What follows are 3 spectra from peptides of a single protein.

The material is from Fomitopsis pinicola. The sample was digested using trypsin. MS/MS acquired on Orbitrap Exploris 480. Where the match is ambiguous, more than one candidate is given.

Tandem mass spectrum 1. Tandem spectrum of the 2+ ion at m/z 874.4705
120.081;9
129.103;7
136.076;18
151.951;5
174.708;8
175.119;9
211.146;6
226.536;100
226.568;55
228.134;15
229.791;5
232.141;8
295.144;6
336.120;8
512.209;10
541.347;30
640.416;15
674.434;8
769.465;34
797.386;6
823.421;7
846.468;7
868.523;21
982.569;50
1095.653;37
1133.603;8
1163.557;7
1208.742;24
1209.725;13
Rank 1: GFDGYLLNVEVPLVGR (confidence 99%)
Fragment matches:
mz,ion
120.081,immonium F
136.076,immonium Y
175.119,y1
211.146,internal PL
228.134,internal LN
232.141,y2
336.120,internal DGY
541.347,y5
640.416,y6
769.465,y7
868.523,y8
982.569,y9
1095.653,y10
1208.742,y11

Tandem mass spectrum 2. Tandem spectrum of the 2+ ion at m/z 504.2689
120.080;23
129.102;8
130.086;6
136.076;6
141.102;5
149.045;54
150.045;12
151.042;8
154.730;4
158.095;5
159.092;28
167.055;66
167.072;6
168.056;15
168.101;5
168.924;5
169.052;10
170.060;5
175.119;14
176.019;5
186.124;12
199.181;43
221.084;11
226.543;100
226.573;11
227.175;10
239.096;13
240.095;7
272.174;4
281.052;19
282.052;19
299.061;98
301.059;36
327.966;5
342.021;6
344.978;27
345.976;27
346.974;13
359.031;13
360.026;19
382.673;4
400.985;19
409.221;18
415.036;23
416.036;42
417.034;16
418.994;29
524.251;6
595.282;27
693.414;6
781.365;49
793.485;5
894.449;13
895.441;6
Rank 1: ILWADYAR (confidence 99%)
Fragment matches:
mz,ion
136.076,immonium Y
158.095,y1-NH3
159.092,immonium W
175.119,y1
199.181,a2
227.175,b2
382.673,y6-NH3++
409.221,y3
524.251,y4
595.282,y5
781.365,y6
894.449,y7

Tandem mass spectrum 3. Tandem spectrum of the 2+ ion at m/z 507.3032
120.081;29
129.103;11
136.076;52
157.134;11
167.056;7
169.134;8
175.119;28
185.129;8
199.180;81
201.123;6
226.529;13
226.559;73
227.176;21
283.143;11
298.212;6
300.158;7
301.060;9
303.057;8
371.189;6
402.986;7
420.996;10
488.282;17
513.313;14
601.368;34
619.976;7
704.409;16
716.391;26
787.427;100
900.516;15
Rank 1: LLADLALER (confidence 99%)
Fragment matches:
mz,ion
157.134,internal LA-CO
175.119,y1
185.129,internal LA
199.180,a2
227.176,b2
298.212,b3
300.158,internal LAD
488.282,y4
601.368,y5
716.391,y6
787.427,y7
900.516,y8

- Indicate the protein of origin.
  Cytosolic endo-beta-N-acetylglucosaminidase TIM barrel domain-containing protein (FOMPIDRAFT_150128, S8E8Y5, Fomitopsis schrenkii).

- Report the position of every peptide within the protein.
  LLADLALER (158-166), GFDGYLLNVEVPLVGR (167-182), ILWADYAR (613-620).

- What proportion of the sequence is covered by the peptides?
  4% of the sequence (33 out of 750 residues).